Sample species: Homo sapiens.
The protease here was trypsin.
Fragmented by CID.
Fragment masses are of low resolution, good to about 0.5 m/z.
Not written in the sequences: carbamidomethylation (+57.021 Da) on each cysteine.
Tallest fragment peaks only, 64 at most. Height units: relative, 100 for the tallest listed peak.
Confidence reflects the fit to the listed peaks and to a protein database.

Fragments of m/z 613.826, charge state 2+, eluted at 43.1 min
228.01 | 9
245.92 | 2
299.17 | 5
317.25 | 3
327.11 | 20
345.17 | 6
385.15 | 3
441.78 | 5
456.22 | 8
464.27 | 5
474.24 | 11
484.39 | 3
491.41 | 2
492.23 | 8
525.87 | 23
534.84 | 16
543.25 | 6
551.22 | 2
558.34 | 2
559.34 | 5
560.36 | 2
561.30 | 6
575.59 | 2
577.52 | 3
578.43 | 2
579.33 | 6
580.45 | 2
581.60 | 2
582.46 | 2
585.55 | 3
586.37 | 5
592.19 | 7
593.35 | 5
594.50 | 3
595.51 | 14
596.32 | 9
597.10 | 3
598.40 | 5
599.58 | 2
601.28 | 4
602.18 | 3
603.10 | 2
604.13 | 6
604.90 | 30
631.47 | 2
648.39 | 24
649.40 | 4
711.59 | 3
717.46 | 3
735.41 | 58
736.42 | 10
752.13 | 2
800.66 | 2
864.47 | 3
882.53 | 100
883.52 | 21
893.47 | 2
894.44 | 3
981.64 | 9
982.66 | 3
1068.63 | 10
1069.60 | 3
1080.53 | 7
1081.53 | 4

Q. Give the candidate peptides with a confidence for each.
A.
1. SASVFSPSFGLK: 99%

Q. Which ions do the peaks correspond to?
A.
648.39  y6
735.41  y7
882.53  y8
441.78  y8^2
981.64  y9
1068.63  y10
534.84  y10^2
345.17  b4
492.23  b5
579.33  b6
1080.53  b11
299.17  y3-H2O
717.46  y7-H2O
864.47  y8-H2O
525.87  y10-H2O^2
228.01  b3-H2O
327.11  b4-H2O
474.24  b5-H2O
561.30  b6-H2O
604.90  prec-H2O^2
580.45  b6+i
649.40  y6+i
736.42  y7+i
883.52  y8+i
982.66  y9+i
1069.60  y10+i
1081.53  b11+i

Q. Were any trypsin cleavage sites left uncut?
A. None present.

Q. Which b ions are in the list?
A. b4, b5, b6 and b11.

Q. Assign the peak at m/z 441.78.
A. Assignment for m/z 441.78: y8^2, i.e. the last 8 residues (FSPSFGLK), charge 2+.